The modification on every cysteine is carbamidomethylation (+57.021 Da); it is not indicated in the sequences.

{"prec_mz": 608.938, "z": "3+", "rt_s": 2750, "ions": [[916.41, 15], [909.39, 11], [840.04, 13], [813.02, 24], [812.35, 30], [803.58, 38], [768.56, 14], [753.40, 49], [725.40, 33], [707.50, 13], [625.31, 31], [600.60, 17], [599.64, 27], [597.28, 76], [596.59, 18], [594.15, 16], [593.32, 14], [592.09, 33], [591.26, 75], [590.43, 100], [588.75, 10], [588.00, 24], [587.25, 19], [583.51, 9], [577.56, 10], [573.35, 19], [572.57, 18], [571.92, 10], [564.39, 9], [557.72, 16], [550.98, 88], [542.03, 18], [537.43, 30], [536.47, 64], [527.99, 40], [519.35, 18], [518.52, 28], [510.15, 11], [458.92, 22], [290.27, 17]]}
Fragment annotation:
550.98: y9++
753.40: y6
725.40: b7
625.31: y5
812.35: y14++
458.92: y7++
542.03: y14+++ or y9-H2O++
594.15: y10++
916.41: y7
909.39: b9
510.15: y4
Suggested sequence: SNPHDSSPSYQDDLEK[Label:13C(6)]
Est. probability: 99%
Theoretical neutral mass: 1823.7905 Da
Backbone bonds with an ion: 7 of 15
Protein match: Epsin-2 (ENT2, Q05785)
Protein positions: 167-182
Residues whose order the peaks leave open: S1-N2, P3-S6, P8-S9, D13-K16

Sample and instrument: organism=Saccharomyces cerevisiae. The study seeks yeast proteins whose older copies are preferentially retained by mother cells at division, which may contribute to replicative aging. Virgin G1 cells were grown through one synchronized cycle while newly synthesized proteins were labelled with stable-isotope amino acids; mother and daughter cells were then separated and their proteomes analysed in three datasets, each fractionated. The sample: run type: fraction series; material: mother cells; time: one synchronized cell cycle from virgin G1 cells; fraction: 3. The proteins had been digested by trypsin. Data acquired on LTQ Orbitrap. The fragment scans are low resolution (about ±0.5 m/z).